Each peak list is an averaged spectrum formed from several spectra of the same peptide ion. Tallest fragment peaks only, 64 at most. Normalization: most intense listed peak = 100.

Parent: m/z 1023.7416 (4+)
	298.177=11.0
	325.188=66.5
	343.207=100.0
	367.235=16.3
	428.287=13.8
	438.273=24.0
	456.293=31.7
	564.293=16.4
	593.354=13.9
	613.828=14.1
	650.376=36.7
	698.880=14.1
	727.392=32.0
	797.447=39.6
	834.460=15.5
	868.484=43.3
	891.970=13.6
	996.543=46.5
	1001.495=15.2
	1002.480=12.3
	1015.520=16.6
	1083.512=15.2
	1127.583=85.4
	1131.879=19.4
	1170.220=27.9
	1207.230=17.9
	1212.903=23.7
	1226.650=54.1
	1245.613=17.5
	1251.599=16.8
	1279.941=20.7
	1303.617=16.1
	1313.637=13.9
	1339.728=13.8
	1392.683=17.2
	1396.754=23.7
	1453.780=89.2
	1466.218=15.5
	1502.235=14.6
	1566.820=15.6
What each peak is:
- y5, 593.354
- y6, 650.376
- y7, 797.447
- y8, 868.484
- y9, 996.543
- y10, 1127.583
- y10²⁺, 564.293
- y11, 1226.650
- y11²⁺, 613.828
- y12, 1339.728
- y13, 1396.754
- y13²⁺, 698.880
- y14, 1453.780
- y14²⁺, 727.392
- y16²⁺, 834.460
- y17²⁺, 891.970
- y24²⁺, 1313.637
- y26²⁺, 1392.683
- y27²⁺, 1466.218
- y28³⁺, 1001.495
- b34³⁺, 1212.903
- b4-H2O, 325.188
- b5-H2O, 438.273
Hits:
1. ALASIEDFNEAFGTHFSDEEVDTIGGLVMQAFGHLPAR 99%
Formula: C182H271N47O59S; Matched intensity: 66%; Bonds covered: 17 of 37; Protein's organism: Escherichia coli; Residues the ladder does not order: A1-E10, G13-T14, H15-V21, T23-I24, L35-R38

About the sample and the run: The specimen is from Escherichia coli. The method of fragmentation was HCD.